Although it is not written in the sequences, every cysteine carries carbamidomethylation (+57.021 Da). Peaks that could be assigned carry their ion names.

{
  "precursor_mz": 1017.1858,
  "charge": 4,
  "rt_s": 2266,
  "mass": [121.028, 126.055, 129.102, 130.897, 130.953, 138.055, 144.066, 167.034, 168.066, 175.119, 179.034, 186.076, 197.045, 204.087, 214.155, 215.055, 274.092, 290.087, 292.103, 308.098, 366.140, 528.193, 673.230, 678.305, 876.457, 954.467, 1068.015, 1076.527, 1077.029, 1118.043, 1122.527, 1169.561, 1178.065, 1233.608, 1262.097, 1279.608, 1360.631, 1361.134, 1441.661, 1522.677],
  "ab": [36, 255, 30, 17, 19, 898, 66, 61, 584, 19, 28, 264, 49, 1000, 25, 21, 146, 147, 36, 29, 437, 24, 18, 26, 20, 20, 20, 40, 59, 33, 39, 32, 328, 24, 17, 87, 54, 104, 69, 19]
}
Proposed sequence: no reliable match
Observed mass: 4064.714 Da

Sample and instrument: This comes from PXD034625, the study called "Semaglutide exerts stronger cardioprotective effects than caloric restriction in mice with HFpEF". The sample material stems from Mus musculus. Sample details: material: blood plasma. The digest was prepared with trypsin. Fragmentation: HCD.